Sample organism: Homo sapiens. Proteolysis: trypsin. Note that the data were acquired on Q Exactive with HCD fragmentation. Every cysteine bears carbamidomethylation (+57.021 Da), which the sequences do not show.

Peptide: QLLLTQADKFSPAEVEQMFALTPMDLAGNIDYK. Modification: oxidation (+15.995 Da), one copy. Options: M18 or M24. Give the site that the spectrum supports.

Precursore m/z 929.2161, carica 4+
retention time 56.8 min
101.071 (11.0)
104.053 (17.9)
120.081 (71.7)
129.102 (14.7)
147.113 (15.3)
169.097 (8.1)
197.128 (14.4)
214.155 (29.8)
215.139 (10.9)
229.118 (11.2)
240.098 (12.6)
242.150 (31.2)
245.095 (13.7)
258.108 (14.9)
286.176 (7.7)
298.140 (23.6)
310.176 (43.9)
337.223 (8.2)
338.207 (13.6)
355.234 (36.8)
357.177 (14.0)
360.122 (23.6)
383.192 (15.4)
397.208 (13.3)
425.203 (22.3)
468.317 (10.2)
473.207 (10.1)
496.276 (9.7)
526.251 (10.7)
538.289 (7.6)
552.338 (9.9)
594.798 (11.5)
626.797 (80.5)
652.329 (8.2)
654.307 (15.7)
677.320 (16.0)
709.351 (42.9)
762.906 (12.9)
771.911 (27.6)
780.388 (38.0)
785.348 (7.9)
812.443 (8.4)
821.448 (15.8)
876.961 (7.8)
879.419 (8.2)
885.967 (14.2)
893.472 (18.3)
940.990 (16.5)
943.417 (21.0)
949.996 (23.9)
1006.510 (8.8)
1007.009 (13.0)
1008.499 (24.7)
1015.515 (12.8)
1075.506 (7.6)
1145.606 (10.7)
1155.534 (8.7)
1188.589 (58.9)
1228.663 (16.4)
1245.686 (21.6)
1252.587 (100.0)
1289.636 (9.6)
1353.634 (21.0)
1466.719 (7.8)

Site = M24; peptide = QLLLTQADKFSPAEVEQMFALTPM[Oxidation]DLAGNIDYK. Looking at y(11)++ at 626.797, y(11) at 1252.587 and y(12) at 1353.634, the match is with M24, not with M18.

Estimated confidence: confident
Matched peaks: 101.07 is a(1) | 104.05 is immonium M | 120.08 is immonium F | 129.10 is y(1)-H2O | 147.11 is y(1) | 169.10 is internal PA | 197.13 is internal LT-H2O | 214.16 is a(2) | 215.14 is internal LT | 229.12 is internal EV | 240.10 is internal EQ-H2O | 242.15 is b(2) | 245.10 is internal PM[Oxidation] | 258.11 is internal EQ | 286.18 is internal ALT | 298.14 is internal PAE | 310.18 is y(2) | 337.22 is b(3)-H2O | 338.21 is b(3)-NH3 | 355.23 is b(3) | 357.18 is internal VEQ | 360.12 is internal PM[Oxidation]D | 397.21 is internal PAEV | 425.20 is y(3) | 468.32 is b(4) | 473.21 is internal PM[Oxidation]DL | 526.25 is internal PAEVE | 538.29 is y(4) | 552.34 is b(5)-NH3 | 594.80 is y(11)-CH4SO++ | 626.80 is y(11)++ | 652.33 is y(5) | 654.31 is internal PAEVEQ | 677.32 is y(12)++ | 709.35 is y(6) | 762.91 is b(14)-H2O++ | 771.91 is b(14)++ | 780.39 is y(7) | 812.44 is b(15)-H2O++ | 821.45 is b(15)++ | 876.96 is b(16)-H2O++ | 885.97 is b(16)++ | 893.47 is y(8) | 940.99 is b(17)-H2O++ | 950.00 is b(17)++ | 1006.51 is b(18)-H2O++ | 1007.01 is b(18)-NH3++ | 1008.50 is y(9) | 1015.52 is b(18)++ | 1155.53 is y(10) | 1188.59 is y(11)-CH4SO | 1228.66 is b(11)-NH3 | 1245.69 is b(11) | 1252.59 is y(11) | 1289.64 is y(12)-CH4SO | 1353.63 is y(12) | 1466.72 is y(13)